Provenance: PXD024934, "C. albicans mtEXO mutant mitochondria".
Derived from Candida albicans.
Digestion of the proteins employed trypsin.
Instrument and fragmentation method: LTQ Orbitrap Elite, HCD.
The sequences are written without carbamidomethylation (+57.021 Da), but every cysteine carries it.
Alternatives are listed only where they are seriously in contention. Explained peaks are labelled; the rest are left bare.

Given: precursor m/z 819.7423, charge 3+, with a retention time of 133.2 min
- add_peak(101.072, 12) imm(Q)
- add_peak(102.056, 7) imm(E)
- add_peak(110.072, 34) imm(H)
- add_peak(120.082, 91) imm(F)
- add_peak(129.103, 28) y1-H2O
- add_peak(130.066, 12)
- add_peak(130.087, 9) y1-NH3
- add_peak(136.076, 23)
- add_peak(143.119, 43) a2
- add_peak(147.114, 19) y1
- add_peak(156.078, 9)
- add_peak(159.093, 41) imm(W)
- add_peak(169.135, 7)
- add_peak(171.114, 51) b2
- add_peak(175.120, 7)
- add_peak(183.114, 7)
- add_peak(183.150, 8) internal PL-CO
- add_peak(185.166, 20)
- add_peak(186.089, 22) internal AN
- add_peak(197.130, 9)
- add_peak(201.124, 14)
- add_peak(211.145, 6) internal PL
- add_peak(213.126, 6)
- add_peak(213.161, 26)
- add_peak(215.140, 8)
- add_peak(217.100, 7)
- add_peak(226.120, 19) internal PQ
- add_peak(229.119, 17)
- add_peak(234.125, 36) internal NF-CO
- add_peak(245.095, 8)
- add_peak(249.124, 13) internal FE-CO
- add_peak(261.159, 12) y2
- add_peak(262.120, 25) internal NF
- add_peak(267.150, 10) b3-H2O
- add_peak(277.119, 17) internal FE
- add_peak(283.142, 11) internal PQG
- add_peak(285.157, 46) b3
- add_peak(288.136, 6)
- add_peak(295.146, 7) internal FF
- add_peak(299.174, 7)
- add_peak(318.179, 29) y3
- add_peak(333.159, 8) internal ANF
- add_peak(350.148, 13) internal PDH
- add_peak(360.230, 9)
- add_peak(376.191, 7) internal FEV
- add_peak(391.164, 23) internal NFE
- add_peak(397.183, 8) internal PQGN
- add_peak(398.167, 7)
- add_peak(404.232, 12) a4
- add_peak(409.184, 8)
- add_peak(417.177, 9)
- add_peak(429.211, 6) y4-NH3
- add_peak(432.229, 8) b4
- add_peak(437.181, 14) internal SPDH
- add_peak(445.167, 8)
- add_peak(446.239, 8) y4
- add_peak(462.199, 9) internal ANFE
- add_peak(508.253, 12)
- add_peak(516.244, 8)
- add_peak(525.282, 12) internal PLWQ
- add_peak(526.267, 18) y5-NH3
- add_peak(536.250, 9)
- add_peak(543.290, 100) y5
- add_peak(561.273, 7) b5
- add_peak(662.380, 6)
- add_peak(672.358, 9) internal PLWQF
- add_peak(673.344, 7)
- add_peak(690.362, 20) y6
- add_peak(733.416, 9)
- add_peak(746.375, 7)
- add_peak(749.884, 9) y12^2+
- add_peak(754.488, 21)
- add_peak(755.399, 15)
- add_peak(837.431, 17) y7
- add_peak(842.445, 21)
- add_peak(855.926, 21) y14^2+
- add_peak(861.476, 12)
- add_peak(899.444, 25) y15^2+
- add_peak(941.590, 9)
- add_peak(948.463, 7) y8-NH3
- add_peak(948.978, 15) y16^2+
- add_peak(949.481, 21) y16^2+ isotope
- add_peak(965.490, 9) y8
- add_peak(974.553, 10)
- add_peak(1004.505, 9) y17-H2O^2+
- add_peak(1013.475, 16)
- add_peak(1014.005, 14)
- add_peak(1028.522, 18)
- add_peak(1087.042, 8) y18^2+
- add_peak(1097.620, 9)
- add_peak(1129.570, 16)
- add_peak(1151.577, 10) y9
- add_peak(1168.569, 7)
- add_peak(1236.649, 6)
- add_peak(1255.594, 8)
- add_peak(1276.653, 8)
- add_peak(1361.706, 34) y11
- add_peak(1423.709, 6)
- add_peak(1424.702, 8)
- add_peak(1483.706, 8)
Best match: VANFEVSPDHPLWQFFPQGNK, very strong
Precursor mass error: +5.6 ppm
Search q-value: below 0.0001
Protein match: Large ribosomal subunit protein uL29m (MRPL4, Q59RP7)
Neutral mass: 2456.205 Da
Stretches of unproven order: V1-A2, P8-D9, P11-L12
Probably mixed in: IDTADFLQASESLVK/2 at m/z 818.93, with 229.119 [b2]; 662.380 [y6]; 733.416 [y7]; 861.476 [y8]; 974.553 [y9]; 1236.649 [y11]